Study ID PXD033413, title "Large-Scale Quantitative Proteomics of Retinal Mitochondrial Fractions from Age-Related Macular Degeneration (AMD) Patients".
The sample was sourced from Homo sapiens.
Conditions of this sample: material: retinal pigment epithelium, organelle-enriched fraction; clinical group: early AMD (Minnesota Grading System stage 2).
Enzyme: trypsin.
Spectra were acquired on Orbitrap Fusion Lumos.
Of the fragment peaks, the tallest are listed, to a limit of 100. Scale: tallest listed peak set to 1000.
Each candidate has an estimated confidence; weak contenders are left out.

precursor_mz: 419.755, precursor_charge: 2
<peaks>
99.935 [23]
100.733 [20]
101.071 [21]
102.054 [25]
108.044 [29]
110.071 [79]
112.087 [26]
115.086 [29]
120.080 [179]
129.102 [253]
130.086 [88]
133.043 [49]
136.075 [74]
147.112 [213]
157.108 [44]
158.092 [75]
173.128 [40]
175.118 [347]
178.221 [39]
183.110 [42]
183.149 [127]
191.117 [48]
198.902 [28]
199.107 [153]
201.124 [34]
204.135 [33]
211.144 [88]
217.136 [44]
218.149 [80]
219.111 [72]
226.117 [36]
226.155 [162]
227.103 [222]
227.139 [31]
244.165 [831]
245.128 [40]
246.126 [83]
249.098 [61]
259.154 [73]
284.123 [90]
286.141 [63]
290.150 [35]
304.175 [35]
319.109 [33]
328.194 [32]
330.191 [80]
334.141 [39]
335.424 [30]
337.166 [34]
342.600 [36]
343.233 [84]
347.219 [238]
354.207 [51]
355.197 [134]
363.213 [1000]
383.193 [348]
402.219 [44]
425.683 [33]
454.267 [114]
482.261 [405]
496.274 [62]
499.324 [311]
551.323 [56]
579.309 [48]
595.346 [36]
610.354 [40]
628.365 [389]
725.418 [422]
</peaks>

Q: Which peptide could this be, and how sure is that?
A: LPEGVVPK
Confidence: 99%
Next best: n/a

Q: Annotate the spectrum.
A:
m/z 102.05: imm(E)
m/z 129.10: y1-H2O
m/z 130.09: y1-NH3
m/z 147.11: y1
m/z 183.15: a2
m/z 199.11: int(PE-CO)
m/z 211.14: b2
m/z 226.16: y2-H2O
m/z 227.10: int(PE)
m/z 227.14: y2-NH3
m/z 244.17: y2
m/z 284.12: int(PEG)
m/z 286.14: int(EGV)
m/z 343.23: y3
m/z 354.21: y7-H2O++
m/z 363.21: y7++
m/z 383.19: int(PEGV)
m/z 482.26: int(PEGVV)
m/z 496.27: b5
m/z 499.32: y5
m/z 579.31: int(PEGVVP)
m/z 595.35: b6
m/z 610.35: y6-H2O
m/z 628.37: y6
m/z 725.42: y7